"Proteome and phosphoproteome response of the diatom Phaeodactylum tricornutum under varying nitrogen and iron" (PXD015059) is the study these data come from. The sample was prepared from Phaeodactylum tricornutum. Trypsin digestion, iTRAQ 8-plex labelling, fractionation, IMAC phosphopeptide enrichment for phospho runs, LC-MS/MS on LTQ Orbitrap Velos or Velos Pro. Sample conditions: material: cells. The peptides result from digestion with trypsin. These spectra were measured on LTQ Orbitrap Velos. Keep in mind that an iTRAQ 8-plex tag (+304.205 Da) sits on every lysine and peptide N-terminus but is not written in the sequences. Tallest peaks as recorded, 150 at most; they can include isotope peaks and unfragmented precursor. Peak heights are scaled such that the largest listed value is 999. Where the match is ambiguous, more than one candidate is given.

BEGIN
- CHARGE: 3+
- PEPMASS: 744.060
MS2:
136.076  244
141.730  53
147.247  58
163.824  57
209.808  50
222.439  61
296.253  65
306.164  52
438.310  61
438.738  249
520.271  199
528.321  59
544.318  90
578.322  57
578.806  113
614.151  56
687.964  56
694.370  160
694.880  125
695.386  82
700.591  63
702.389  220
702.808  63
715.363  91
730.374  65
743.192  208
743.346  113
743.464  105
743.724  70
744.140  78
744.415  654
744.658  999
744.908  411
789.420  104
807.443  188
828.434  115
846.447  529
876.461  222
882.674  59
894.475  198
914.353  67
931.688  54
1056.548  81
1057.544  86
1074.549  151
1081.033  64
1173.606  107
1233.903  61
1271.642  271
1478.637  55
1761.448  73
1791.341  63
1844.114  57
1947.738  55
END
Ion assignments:
544.318	y6
702.389	y8 +GT
789.420	y9 +S
846.447	y10 +G
1074.549	y12 +DL
1173.606	y13 +V
694.370	b4
807.443	b5 +L
894.475	b6 +S
1057.544	b7 +Y
1271.642	b9 +VD
828.434	y10-H2O
1056.548	y12-H2O
578.806	y13-NH3^2
876.461	b6-H2O
136.076	imm. Y
Ranked matches:
#1 NSSTLSYVDLGSGTGGAAIR, 0.99
PTMs: only the fixed ones | Calculated monoisotopic mass: 2229.1544 Da | Share of listed intensity explained: 37% | Protein match: Methyltransferase domain-containing protein (PTTT1_LOCUS41495, A0A8J9SFU0) | Observed mass: 2229.158 Da